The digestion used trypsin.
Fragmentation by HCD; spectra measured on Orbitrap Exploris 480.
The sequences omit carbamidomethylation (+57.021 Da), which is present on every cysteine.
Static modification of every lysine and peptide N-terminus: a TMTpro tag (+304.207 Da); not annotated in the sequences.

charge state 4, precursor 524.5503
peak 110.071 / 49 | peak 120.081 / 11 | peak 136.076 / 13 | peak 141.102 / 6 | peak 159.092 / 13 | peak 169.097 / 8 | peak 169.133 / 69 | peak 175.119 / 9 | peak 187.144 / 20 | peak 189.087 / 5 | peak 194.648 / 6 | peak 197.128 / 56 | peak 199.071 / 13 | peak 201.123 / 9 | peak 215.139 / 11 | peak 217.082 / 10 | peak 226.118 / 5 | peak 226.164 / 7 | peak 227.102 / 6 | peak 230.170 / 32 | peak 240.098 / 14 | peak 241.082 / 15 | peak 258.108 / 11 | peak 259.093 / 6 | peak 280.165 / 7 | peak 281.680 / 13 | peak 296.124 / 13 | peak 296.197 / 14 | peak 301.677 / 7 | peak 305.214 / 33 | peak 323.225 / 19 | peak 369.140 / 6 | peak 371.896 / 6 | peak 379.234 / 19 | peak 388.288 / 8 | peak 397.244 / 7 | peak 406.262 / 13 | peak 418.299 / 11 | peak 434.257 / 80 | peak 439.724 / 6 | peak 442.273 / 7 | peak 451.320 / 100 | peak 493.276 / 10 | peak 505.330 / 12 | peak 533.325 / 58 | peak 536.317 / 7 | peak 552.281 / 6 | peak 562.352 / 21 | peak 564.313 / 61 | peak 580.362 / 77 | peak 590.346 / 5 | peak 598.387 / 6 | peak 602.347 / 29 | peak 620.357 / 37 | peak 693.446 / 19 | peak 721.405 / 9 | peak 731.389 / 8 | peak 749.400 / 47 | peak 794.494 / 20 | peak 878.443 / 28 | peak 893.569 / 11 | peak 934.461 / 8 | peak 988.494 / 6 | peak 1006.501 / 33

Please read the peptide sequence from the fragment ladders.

The precursor m/z of 524.5503 at charge 4+ translates to a neutral mass of 2094.172 Da.

y ions read from the C-terminal end; the starting point is water plus a proton (19.018):
y1 451.320: +432.302 = K(+304.21)
y2 580.362: +129.042 = E
y3 693.446: +113.084 = L/I
y4 794.494: +101.048 = T
y5 893.569: +99.075 = V
Last y ion to whole peptide (MH+): 1201.61 = a stretch that the mass alone does not identify

b ions read from the N-terminal end; the starting point is a proton (1.007):
b1 434.257: +433.250 = E with the terminal +304.21
b2 533.325: +99.068 = V
b3 620.357: +87.032 = S
b4 749.400: +129.043 = E
b5 878.443: +129.043 = E
b6 1006.501: +128.058 = Q

From b 1006.501, y 893.569 and the neutral mass: 196.12 = a gap that may be P + V (this step gives no order)

What the steps support is EVSEEQ<gap 196.12>VTLEK; they leave the rest open. L = Leu or Ile.

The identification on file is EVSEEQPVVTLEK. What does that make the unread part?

- PV: calculated 196.121, observed 196.12
Its calculated mass is 2094.171 Da, and the precursor gives 2094.172.

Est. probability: 99%
Matched peaks: y1 at 451.32; y1^2+ at 226.16; y2 at 580.36; y3 at 693.45; y4 at 794.49; y5 at 893.57; b1 at 434.26; b2 at 533.33; b3 at 620.36; b4 at 749.40; b5 at 878.44; b6 at 1006.50; y2-18 at 562.35; y2-18^2+ at 281.68; b3-18 at 602.35; b4-18 at 731.39; b6-18 at 988.49; a1 at 406.26; a2 at 505.33; a4 at 721.41; internal-PV-28 at 169.13; internal-TL-28 at 187.14; internal-SE-28 at 189.09; internal-PV at 197.13; internal-SE-18 at 199.07; internal-VT at 201.12; internal-TL at 215.14; internal-SE at 217.08; internal-QP at 226.12; internal-EQ-18 at 240.10; internal-EE-18 at 241.08; internal-EQ at 258.11; internal-EE at 259.09; internal-PVV at 296.20; internal-PVVT at 397.24; intact tag at 305.21